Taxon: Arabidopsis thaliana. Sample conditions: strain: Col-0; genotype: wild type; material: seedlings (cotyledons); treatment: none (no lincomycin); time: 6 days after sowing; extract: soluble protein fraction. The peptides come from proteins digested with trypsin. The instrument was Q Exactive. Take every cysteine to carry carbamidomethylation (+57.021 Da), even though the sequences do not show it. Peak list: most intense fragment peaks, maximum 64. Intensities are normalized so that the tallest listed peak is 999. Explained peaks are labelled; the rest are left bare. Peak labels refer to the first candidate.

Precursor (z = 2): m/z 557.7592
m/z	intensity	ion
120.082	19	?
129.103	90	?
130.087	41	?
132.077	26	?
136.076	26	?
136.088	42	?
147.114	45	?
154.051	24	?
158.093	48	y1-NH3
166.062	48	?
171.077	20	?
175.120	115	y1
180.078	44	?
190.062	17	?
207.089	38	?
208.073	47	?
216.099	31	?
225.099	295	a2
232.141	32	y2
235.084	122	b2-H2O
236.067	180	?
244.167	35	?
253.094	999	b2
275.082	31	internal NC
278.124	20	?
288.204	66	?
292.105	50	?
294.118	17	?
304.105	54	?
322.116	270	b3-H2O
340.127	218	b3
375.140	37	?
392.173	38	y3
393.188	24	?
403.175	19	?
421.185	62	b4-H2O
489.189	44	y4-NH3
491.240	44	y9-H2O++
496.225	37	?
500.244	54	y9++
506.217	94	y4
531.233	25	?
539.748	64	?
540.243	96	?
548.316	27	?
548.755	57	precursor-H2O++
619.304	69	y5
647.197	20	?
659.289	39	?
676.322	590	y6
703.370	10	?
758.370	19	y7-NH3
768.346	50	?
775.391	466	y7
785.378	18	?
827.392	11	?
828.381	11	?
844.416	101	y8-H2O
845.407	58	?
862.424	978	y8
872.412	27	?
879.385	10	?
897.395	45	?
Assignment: DHSVGLNCGR (0.99)
Mods: only the fixed ones | Molecular formula: C43H71N17O16S | Calculated monoisotopic mass: 1113.4985 Da | Share of listed intensity explained: 75% | Backbone bonds with an ion: 9 of 9 | Measured neutral mass: 1113.504 Da